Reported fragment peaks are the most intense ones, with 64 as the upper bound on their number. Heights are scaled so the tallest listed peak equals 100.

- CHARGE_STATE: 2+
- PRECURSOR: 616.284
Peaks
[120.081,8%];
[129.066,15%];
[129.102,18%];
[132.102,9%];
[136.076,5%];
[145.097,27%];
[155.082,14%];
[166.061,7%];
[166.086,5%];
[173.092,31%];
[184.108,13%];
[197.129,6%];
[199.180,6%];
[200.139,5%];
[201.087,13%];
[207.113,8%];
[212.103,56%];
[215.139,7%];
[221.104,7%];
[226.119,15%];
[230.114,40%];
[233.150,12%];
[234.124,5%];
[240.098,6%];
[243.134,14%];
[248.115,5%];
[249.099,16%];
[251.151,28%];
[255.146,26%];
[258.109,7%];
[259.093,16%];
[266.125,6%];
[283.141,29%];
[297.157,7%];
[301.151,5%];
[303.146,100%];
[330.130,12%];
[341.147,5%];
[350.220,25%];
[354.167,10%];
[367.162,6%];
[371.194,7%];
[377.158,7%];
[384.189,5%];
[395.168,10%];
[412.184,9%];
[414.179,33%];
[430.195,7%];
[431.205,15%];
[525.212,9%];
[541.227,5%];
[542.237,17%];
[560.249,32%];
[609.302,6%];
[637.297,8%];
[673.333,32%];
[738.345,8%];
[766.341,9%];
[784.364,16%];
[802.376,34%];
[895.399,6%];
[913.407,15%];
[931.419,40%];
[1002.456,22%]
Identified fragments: 166.086 is y1+; 303.146 is y2+; 431.205 is y3+; 560.249 is y4+; 673.333 is y5+; 802.376 is y6+; 931.419 is y7+; 1002.456 is y8+; 129.066 is b2+; 230.114 is b3+; 301.151 is b4+; 430.195 is b5+; 414.179 is y3-NH3+; 542.237 is y4-H2O+; 784.364 is y6-H2O+; 913.407 is y7-H2O+; 212.103 is b3-H2O+; 283.141 is b4-H2O+; 412.184 is b5-H2O+; 541.227 is b6-H2O+; 145.097 is int(AT-CO); 155.082 is int(AT-H2O); 173.092 is int(AT); 201.087 is int(AE); 215.139 is int(EI-CO); 240.098 is int(EQ-H2O); 243.134 is int(EI); 258.109 is int(EQ); 259.093 is int(EE); 266.125 is int(QH); 330.130 is int(AEE); 371.194 is int(IEQ); 377.158 is int(EQH-H2O); 395.168 is int(EQH); 120.081 is immonium F
Best hit: GATAEEIEQHF
Conf.: 0.99
Alternatives: nothing close
PTMs: none | Intensity explained: 71% | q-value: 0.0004 | Source protein: RRM domain-containing protein (pabp-2, Q93233) | Location: 88-98 | Order taken from the database: G1-A2

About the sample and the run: Species of origin: Caenorhabditis elegans. Sample details: strain: syp-4::ha(ie29); gfp::cosa-1(meIs8); genotype: HA-tagged SYP-4, GFP-tagged COSA-1; material: meiotic nuclei from germline; time: young adult (48 hours after L1); medium: peptone-enriched nematode growth medium with E. coli OP50; treatment: bait: anti-HA antibody (SYP-4::HA); extract: anti-HA immunoprecipitation, in-gel digestion. The sample was digested using chymotrypsin.